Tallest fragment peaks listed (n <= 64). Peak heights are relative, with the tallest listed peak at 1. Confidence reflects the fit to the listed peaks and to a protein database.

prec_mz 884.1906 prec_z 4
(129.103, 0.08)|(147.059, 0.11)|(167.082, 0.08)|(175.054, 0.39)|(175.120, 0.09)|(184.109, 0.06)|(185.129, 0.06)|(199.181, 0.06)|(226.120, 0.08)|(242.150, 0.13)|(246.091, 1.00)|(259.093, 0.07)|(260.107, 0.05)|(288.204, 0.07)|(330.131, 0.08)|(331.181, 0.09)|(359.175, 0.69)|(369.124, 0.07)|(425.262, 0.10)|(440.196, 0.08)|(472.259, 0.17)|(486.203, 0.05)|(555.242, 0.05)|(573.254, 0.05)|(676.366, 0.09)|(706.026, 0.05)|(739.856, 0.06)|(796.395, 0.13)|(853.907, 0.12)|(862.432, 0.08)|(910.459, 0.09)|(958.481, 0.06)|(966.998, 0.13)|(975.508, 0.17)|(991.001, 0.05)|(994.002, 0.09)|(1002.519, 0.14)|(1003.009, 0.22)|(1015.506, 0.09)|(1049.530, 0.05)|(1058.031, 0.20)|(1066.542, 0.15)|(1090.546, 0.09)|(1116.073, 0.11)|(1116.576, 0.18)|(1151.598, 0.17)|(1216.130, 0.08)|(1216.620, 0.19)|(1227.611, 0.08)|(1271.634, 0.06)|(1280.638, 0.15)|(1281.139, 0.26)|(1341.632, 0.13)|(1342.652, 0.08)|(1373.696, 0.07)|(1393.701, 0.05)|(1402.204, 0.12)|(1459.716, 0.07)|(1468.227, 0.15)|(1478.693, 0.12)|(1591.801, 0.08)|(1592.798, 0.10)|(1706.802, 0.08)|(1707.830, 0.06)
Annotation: 147.059: a1+, 175.054: b1+, 175.120: y1+, 185.129: internal AL, 242.150: internal IQ, 246.091: b2+, 259.093: internal EE, 260.107: internal QM, 288.204: y2+, 330.131: internal EEA, 331.181: a3+, 359.175: b3+, 425.262: y3+, 472.259: b4+, 676.366: y5+, 739.856: y12++, 796.395: y13++, 853.907: y14++, 862.432: y7+, 910.459: y15++, 958.481: y8-NH3+, 966.998: y16++, 975.508: y8+, 994.002: y17-NH3++, 1002.519: y17++, 1058.031: y18-NH3++, 1066.542: y18++, 1090.546: y9+, 1116.073: y19++, 1116.576: y19++ isotope, 1151.598: y20++, 1216.130: y21++, 1227.611: y10+, 1271.634: y22-H2O++, 1280.638: y22++, 1281.139: y22++ isotope, 1341.632: y11+, 1373.696: y24++, 1393.701: y25-NH3++, 1402.204: y25++, 1478.693: y12+, 1591.801: y13+, 1592.798: y13+ isotope, 1706.802: y14+
Peptide: (carb)-MALIQMGSVEEAVQALIDLHNHDLGENHHLR (high)
Modified residues: carbamylation on the N-terminus
Chemical formula: C150H241N47O48S2
Theoretical neutral mass: 3532.7304 Da
Mass error: +0.8 ppm
Intensity explained: 80%
Protein: Polypyrimidine tract-binding protein 1 (PTBP1, P26599)
Organism: Homo sapiens

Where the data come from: Biological source: Homo sapiens. Sample details: clinical group: histologically normal; time: adult; material: CD4+ T cells; extract: basic reversed-phase peptide fractionation; method: basic reversed-phase fractionation, LTQ Orbitrap Elite; fraction: 01. Peptides were generated by digestion with trypsin. Fragment ions were generated by HCD.